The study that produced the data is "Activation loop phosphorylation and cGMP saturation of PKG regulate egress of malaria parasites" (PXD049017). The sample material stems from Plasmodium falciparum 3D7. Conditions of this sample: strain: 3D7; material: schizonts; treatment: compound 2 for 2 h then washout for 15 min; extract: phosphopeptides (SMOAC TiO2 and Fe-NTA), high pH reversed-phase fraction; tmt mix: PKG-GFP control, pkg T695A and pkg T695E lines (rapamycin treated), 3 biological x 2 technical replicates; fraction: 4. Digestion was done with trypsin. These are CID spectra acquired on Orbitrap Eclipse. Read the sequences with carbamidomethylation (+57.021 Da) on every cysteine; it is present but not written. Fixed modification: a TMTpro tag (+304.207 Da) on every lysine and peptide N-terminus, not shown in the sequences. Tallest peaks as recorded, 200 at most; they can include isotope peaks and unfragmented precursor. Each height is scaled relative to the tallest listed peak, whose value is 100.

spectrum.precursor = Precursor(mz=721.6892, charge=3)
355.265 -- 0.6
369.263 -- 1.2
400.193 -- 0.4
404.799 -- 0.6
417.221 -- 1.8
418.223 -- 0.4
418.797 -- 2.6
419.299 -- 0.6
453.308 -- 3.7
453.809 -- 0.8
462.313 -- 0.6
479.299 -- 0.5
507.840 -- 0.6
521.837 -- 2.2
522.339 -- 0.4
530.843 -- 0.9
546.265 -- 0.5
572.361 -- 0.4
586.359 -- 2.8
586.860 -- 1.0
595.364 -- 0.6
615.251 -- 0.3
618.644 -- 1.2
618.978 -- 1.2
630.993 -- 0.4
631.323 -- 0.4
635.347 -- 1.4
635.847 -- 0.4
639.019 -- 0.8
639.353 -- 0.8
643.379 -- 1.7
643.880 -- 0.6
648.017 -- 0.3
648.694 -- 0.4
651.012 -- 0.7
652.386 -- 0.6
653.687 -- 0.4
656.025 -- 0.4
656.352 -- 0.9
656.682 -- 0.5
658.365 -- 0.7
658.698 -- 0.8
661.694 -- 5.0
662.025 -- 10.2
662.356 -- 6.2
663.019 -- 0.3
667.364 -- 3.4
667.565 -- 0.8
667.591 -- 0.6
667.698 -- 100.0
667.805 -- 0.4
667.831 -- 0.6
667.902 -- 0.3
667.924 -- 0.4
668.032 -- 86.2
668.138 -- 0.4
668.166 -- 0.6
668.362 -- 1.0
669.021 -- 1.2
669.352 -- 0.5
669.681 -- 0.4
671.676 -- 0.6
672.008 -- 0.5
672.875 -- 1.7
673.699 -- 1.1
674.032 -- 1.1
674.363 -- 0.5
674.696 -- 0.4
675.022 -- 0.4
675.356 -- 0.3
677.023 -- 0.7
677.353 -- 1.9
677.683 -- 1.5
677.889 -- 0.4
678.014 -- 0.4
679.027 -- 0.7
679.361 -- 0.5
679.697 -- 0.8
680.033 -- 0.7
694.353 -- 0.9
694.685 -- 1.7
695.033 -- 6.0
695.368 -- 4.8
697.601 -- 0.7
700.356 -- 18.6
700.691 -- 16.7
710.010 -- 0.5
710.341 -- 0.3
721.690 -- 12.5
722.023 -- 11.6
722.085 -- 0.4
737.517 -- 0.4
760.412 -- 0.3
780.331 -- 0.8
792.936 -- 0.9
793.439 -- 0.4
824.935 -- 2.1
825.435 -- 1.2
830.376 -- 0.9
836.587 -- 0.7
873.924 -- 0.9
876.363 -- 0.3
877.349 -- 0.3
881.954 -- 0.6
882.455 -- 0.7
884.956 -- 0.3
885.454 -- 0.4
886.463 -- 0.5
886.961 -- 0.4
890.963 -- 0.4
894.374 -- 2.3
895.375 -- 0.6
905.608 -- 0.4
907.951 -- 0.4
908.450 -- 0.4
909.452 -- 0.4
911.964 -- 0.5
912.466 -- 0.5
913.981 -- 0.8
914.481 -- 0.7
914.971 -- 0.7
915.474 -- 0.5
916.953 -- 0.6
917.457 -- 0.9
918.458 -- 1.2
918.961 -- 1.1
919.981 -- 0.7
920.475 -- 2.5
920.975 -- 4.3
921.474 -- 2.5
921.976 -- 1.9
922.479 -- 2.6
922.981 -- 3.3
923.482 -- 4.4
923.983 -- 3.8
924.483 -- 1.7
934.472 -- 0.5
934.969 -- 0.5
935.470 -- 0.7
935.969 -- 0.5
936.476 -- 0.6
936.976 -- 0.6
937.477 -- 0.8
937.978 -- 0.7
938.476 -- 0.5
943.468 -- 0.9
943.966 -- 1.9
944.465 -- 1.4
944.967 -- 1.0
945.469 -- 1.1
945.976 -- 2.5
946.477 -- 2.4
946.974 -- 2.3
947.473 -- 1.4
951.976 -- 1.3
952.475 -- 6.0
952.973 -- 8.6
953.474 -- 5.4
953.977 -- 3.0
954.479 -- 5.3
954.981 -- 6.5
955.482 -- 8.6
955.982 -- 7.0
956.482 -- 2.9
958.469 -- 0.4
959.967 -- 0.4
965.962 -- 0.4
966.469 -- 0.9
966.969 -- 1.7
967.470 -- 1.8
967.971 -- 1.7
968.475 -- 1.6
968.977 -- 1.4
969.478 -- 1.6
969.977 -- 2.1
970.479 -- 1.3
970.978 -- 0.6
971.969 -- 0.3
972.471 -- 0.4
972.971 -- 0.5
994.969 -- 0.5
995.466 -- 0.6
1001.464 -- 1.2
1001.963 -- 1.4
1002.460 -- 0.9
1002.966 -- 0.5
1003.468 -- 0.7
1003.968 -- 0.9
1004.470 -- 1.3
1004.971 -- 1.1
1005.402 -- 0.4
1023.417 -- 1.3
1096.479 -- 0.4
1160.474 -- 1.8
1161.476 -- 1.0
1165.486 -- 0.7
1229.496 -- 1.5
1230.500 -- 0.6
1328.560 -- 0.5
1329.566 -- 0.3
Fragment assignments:
- b1(2+), 369.263
- y3-NH3, 400.193
- y3, 417.221
- y3+i, 418.223
- b2(2+), 418.797
- b2(2+)+i, 419.299
- b3-H3PO4(2+), 453.308
- b3-H3PO4(2+)+i, 453.809
- b4-H3PO4(2+), 521.837
- b4-H3PO4(2+)+i, 522.339
- y4, 546.265
- b5-H3PO4(2+), 586.359
- b5-H3PO4(2+)+i, 586.860
- y10-H3PO4(2+), 615.251
- b5(2+), 635.347
- b5(2+)+i, 635.847
- b6-H3PO4(2+), 643.379
- b6-H3PO4(2+)+i, 643.880
- parent-CH4SO(3+), 700.356
- parent-CH4SO(3+)+i, 700.691
- parent(3+), 721.690
- parent(3+)+i, 722.023
- b1, 737.517
- b8-H3PO4(2+), 760.412
- y6, 780.331
- b9-H3PO4(2+), 824.935
- b9-H3PO4(2+)+i, 825.435
- y7-CH4SO, 830.376
- b2, 836.587
- b9(2+), 873.924
- y7-H2O, 876.363
- y7-NH3, 877.349
- b10-H3PO4(2+), 881.954
- b10-H3PO4(2+)+i, 882.455
- y7, 894.374
- y7+i, 895.375
- b3-H3PO4, 905.608
- b11-H3PO4(2+), 945.976
- b11-H3PO4(2+)+i, 946.477
- b11-H3PO4(2+)+2i, 946.974
- b11-H3PO4(2+)+3i, 947.473
- b11(2+), 994.969
- b11(2+)+i, 995.466
- y8-H2O, 1005.402
- y8, 1023.417
- y9-CH4SO, 1096.479
- y9, 1160.474
- y9+i, 1161.476
- y10-H3PO4, 1229.496
- y10-H3PO4+i, 1230.500
- y11-H3PO4, 1328.560
- y11-H3PO4+i, 1329.566
Candidate: KVS[Phospho]HENSM[Oxidation]ENQR
Chance of being right: 90%
Modified residues: phosphorylation on S3 and oxidation on M8
Monoisotopic mass: 2162.0437 Da
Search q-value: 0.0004
Source protein: Uncharacterized protein (PF3D7_1413700, Q8ILV8)
Protein positions: 1029-1040
Protein's organism: Plasmodium falciparum